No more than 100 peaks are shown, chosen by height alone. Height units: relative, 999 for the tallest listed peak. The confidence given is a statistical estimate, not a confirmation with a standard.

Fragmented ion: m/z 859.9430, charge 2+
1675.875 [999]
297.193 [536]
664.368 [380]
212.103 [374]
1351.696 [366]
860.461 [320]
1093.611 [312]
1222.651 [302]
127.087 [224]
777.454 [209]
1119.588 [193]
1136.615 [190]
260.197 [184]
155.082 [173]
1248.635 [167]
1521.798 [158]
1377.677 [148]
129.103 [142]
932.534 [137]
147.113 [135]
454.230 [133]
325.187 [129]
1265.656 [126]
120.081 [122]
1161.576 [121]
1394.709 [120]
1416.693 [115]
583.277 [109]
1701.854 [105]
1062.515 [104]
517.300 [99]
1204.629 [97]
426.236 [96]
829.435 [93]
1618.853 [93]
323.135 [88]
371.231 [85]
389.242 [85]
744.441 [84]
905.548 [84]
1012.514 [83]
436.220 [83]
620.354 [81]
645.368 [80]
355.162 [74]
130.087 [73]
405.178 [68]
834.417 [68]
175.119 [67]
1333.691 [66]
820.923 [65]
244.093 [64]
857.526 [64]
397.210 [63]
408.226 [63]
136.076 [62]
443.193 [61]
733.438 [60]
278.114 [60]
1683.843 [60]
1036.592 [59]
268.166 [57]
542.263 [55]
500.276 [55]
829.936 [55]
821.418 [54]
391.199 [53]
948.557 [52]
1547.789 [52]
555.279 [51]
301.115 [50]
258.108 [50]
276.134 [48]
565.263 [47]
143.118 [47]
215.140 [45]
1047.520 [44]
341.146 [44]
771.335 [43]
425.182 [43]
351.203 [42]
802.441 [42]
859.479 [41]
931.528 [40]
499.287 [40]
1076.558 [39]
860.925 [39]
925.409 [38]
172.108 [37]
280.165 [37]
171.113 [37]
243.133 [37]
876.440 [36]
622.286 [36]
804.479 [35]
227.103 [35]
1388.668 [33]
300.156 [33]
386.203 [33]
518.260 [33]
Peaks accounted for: 147.113 [y1], 260.197 [y2], 389.242 [y3], 517.300 [y4], 664.368 [y5], 777.454 [y6], 948.557 [y7], 1136.615 [y9], 1265.656 [y10], 1394.709 [y11], 155.082 [b2], 212.103 [b3], 325.187 [b4], 454.230 [b5], 583.277 [b6], 771.335 [b8], 129.103 [y1-H2O], 130.087 [y1-NH3], 371.231 [y3-H2O], 499.287 [y4-H2O], 500.276 [y4-NH3], 931.528 [y7-NH3], 1119.588 [y9-NH3], 1248.635 [y10-NH3], 1377.677 [y11-NH3], 1547.789 [y13-NH3], 436.220 [b5-H2O], 565.263 [b6-H2O], 622.286 [b7-H2O], 925.409 [b9-NH3], 127.087 [a2], 297.193 [a4], 426.236 [a5], 555.279 [a6], 268.166 [PGL internal], 300.156 [GLE internal], 397.210 [PGLE internal], 405.178 [FQE internal], 518.260 [IFQE internal], 120.081 [immonium F]
Sequence: GPGLEEGMK[Carbamyl]IFQELK
Confidence: very likely, 90%
Alternative assignments: none
Modifications: carbamylation on K9
Elemental formula: C76H123N19O24S
Calculated monoisotopic mass: 1717.8709 Da
Error: +0.3 ppm
Cleavages seen: 12 of 14
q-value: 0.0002
Taxon: Enterobacter cloacae
Precursor neutral mass: 1717.871 Da
Residues whose order the peaks leave open: G1-P2, G7-M8

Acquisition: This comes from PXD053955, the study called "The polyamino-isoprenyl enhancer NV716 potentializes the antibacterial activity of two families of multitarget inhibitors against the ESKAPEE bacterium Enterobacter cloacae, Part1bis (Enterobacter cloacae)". The origin of the sample is Enterobacter cloacae. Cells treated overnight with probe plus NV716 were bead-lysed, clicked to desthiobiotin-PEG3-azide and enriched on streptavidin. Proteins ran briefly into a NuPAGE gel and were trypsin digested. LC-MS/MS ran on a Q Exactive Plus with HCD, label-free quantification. Recorded for this sample: strain: ATCC 23355; material: cell lysate; extract: streptavidin enrichment of click-labelled proteins. The digesting enzyme was trypsin. The instrument in this experiment was Q Exactive Plus. Charge deconvolution was applied to those fragments whose charge was readable.